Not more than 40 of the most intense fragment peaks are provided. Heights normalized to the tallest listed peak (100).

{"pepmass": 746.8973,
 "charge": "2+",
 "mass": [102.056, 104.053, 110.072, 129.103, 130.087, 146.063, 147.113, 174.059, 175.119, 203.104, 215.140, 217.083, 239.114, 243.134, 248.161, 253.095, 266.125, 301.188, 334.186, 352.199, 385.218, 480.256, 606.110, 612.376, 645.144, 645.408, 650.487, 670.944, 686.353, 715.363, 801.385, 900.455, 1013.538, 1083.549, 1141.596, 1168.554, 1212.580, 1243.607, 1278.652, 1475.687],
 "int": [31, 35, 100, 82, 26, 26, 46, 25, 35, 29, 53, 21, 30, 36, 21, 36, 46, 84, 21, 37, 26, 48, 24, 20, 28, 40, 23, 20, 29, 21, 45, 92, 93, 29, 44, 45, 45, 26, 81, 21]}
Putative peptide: ITHQIVDRPGQQT
Reliability: high
Could also be: none
Formula: C63H105N21O21
Calculated monoisotopic mass: 1491.7794 Da
Explained intensity: 46%
Bond coverage: 6 of 12
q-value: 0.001
Protein: Pescadillo homolog (PES1, O00541)
Position in protein: 373-385
Measured neutral mass: 1491.780 Da
Cleavage: one end was not made by the enzyme
Annotation:
686.353	y6
801.385	y7
900.455	y8
1013.538	y9
1141.596	y10
1278.652	y11
215.140	b2
352.199	b3
480.256	b4
102.056	y1-H2O
334.186	b3-H2O
239.114	int. TH
266.125	int. HQ
110.072	immonium H

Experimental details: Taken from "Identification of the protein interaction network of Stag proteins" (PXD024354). Sample species: Homo sapiens. Sample details: strain: HCT116 RAD21-mAID-mClover OsTIR1; material: chromatin-bound protein immunoprecipitate. Proteolysis was carried out with trypsin. Analysis was carried out on Q Exactive. Note that fragments of known charge are reported as if singly charged.